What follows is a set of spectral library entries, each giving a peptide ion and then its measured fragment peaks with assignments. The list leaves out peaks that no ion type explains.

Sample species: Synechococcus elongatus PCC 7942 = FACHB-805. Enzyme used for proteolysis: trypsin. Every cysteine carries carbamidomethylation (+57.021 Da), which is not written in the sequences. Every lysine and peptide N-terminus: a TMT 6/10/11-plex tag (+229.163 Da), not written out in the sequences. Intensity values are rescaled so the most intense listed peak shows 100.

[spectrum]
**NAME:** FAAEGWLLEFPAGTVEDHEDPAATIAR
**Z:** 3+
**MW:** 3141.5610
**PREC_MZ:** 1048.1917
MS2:
mz: 110.072, int: 12 H immonium; mz: 120.081, int: 19 F immonium; mz: 159.092, int: 21 W immonium; mz: 169.097, int: 5 internal-PA; mz: 175.119, int: 14 y1
mz: 226.119, int: 6 internal-PAG; mz: 230.170, int: 21 tag ion; mz: 240.134, int: 3 internal-PAA; mz: 243.134, int: 6 internal-LE; mz: 327.166, int: 4 internal-PAGT
mz: 377.239, int: 8 b1; mz: 382.136, int: 4 internal-EDH; mz: 448.276, int: 8 b2; mz: 519.313, int: 9 b3; mz: 648.356, int: 16 b4
mz: 699.415, int: 100 y7; mz: 705.377, int: 35 b5; mz: 814.441, int: 9 y8; mz: 863.461, int: 15 a6; mz: 875.423, int: 5 y17^2
mz: 891.456, int: 47 b6; mz: 943.484, int: 9 y9; mz: 1004.541, int: 40 b7; mz: 1080.544, int: 18 y10; mz: 1117.625, int: 15 b8
mz: 1195.572, int: 7 y11; mz: 1246.668, int: 24 b9; mz: 1324.614, int: 8 y12; mz: 1393.737, int: 7 b10; mz: 1581.752, int: 5 y15
mz: 1652.789, int: 4 y16; mz: 1749.842, int: 16 y17
Match probability: 99%

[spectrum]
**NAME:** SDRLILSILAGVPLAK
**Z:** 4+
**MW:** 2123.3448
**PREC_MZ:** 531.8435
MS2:
mz: 183.149, int: 46 internal-PL-CO; mz: 211.144, int: 17 internal-PL; mz: 230.170, int: 23 tag ion; mz: 329.228, int: 28 y4^2; mz: 376.276, int: 31 y1
mz: 447.313, int: 100 y2; mz: 498.806, int: 7 b7-H2O^2; mz: 507.811, int: 31 b7^2; mz: 555.348, int: 7 b8-H2O^2; mz: 560.397, int: 45 y3
mz: 564.353, int: 51 b8^2; mz: 620.895, int: 53 b9^2; mz: 656.414, int: 32 b10^2; mz: 657.450, int: 44 y4; mz: 684.924, int: 67 b11^2
mz: 1014.615, int: 9 b7; mz: 1099.705, int: 7 a8; mz: 1127.699, int: 8 b8; mz: 1368.842, int: 12 b11
Match probability: 99%

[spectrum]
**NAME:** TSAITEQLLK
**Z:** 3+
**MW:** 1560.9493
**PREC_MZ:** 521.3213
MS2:
mz: 230.170, int: 100 tag ion; mz: 245.181, int: 12 y2^2; mz: 376.276, int: 63 y1; mz: 461.293, int: 12 a3; mz: 489.287, int: 59 b3
mz: 489.360, int: 74 y2; mz: 602.372, int: 41 b4; mz: 602.445, int: 21 y3; mz: 685.409, int: 26 b5-H2O; mz: 703.418, int: 24 b5
mz: 832.465, int: 15 b6; mz: 960.523, int: 14 b7
Match probability: 99%

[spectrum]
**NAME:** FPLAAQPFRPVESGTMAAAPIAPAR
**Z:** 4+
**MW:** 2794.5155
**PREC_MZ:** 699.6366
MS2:
mz: 120.081, int: 14 F immonium; mz: 158.093, int: 16 y1-NH3; mz: 175.119, int: 83 y1; mz: 230.170, int: 74 tag ion; mz: 312.695, int: 17 y6^2
mz: 326.183, int: 20 y3-NH3; mz: 343.209, int: 14 y3; mz: 377.239, int: 30 b1; mz: 414.246, int: 27 y4; mz: 527.330, int: 16 y5
mz: 624.383, int: 100 y6; mz: 658.412, int: 26 b4; mz: 695.419, int: 16 y7; mz: 729.448, int: 14 b5; mz: 766.457, int: 19 y8
mz: 863.978, int: 19 b14^2; mz: 905.496, int: 27 b15-H2O^2; mz: 914.501, int: 39 b15^2
Match probability: 99%

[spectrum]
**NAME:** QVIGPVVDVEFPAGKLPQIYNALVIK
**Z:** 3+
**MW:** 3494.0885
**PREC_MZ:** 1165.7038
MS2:
mz: 120.081, int: 11 F immonium; mz: 226.119, int: 11 internal-PQ; mz: 230.170, int: 100 tag ion; mz: 330.234, int: 18 a1; mz: 339.203, int: 10 internal-LPQ
mz: 358.229, int: 82 b1; mz: 376.276, int: 58 y1; mz: 429.303, int: 22 a2; mz: 457.297, int: 83 b2; mz: 489.360, int: 42 y2
mz: 570.382, int: 67 b3; mz: 583.377, int: 10 internal-PAGK; mz: 588.428, int: 23 y3; mz: 627.403, int: 36 b4; mz: 696.461, int: 12 internal-KLPQ
mz: 701.513, int: 12 y4; mz: 772.550, int: 11 y5; mz: 823.524, int: 17 b6; mz: 886.593, int: 9 y6; mz: 922.592, int: 12 b7
mz: 998.089, int: 18 b15^2; mz: 998.590, int: 26 b15^2 M+1; mz: 1037.620, int: 26 b8; mz: 1042.157, int: 11 y15^2; mz: 1042.657, int: 19 y15^2 M+1
mz: 1049.656, int: 15 y7; mz: 1054.630, int: 11 b16^2; mz: 1055.132, int: 20 b16^2 M+1; mz: 1265.731, int: 14 b10; mz: 1387.853, int: 34 y10
mz: 1388.856, int: 36 y10 M+1; mz: 1412.799, int: 12 b11
Match probability: 99%

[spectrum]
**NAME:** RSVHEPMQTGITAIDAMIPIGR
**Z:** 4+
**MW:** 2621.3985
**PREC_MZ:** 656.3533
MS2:
mz: 110.072, int: 6 H immonium; mz: 173.092, int: 3 internal-TA; mz: 175.119, int: 9 y1; mz: 183.150, int: 8 internal-IP-CO; mz: 211.144, int: 4 internal-IP
mz: 230.171, int: 100 tag ion; mz: 419.741, int: 6 b5^2; mz: 425.251, int: 6 y4-NH3; mz: 442.278, int: 31 y4; mz: 468.268, int: 3 b6^2
mz: 533.788, int: 8 b7^2; mz: 555.362, int: 10 y5; mz: 597.817, int: 14 b8^2; mz: 639.336, int: 3 b9-H2O^2; mz: 667.847, int: 5 b10-H2O^2
mz: 676.851, int: 29 b10^2; mz: 686.402, int: 8 y6; mz: 733.393, int: 7 b11^2; mz: 757.439, int: 11 y7; mz: 774.912, int: 14 b12-H2O^2
mz: 783.918, int: 5 b12^2; mz: 819.437, int: 7 b13^2; mz: 838.474, int: 8 b5; mz: 872.467, int: 15 y8; mz: 933.491, int: 8 b15^2
mz: 985.550, int: 4 y9
Match probability: 99%